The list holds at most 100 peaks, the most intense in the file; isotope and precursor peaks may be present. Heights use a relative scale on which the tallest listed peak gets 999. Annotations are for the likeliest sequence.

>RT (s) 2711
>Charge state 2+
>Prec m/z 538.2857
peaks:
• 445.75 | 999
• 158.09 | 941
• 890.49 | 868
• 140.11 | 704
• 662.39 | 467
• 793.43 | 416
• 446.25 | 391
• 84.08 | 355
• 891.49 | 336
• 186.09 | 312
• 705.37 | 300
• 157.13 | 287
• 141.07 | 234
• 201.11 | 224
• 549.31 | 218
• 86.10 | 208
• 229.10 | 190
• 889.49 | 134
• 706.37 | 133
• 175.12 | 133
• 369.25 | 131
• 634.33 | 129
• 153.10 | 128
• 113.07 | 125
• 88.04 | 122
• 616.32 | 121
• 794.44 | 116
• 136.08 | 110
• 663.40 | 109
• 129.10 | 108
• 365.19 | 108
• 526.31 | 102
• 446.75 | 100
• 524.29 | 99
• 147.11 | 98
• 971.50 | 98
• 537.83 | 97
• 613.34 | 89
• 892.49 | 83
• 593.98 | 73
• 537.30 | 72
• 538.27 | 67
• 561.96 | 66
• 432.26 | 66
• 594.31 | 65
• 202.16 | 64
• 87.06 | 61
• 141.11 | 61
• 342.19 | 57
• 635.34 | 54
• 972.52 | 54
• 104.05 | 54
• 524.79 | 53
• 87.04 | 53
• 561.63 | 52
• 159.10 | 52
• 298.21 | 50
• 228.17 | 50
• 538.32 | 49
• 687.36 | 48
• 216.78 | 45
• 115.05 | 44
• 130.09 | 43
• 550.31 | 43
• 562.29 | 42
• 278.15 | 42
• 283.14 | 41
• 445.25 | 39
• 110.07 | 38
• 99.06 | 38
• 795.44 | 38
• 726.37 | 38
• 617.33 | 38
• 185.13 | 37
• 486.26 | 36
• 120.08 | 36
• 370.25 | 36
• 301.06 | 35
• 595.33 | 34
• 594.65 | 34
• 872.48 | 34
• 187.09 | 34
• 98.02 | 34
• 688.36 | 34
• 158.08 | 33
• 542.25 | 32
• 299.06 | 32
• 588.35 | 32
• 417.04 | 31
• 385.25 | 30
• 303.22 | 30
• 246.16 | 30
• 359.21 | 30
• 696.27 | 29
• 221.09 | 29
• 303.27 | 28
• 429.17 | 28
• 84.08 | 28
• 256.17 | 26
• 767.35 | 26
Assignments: 445.75: y7 2+, 158.09: a2, 890.49: y7, 662.39: y5, 793.43: y6, 446.25: y7 2+ isotope, 84.08: Imm-K-NH3, 891.49: y7 isotope, 186.09: b2, 201.11: int. PM-CO, 549.31: y4, 86.10: Imm-L/I, 229.10: int. PM, 794.44: y6 isotope, 663.40: y5 isotope, 129.10: y1-H2O, 365.19: y3, 526.31: int. PMLK[+56.0262], 446.75: y7 2+ 2nd isotope, 147.11: y1, 613.34: int. PMLK[+56.0262]S, 892.49: y7 2nd isotope, 87.06: a1, 342.19: int. PML, 104.05: Imm-M, 159.10: a2 isotope, 298.21: int. LK[+56.0262], 130.09: y1-NH3, 550.31: y4 isotope, 278.15: y2, 283.14: b3, 795.44: y6 2nd isotope, 872.48: y7-H2O, 187.09: b2 isotope, 385.25: int. LK[+56.0262]S
Candidate: NAPMLK[+56.0262]SMK [90%]
Modified residues: propionylation on K6 | Share of listed intensity explained: 59% | Backbone bonds with an ion: 7 of 8 | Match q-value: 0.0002 | From protein: Small nuclear ribonucleoprotein Sm D3 (SNRPD3, P62318) | Protein positions: 79-87 | Observed mass: 1074.557 Da

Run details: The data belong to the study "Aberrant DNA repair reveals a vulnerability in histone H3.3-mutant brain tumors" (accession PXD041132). This sample is of Homo sapiens origin. Conditions of this sample: strain: U2OS; material: cells (histone gel bands from total extract). Proteolysis: trypsin. Tandem mass spectra were obtained on Q Exactive HF by means of HCD fragmentation.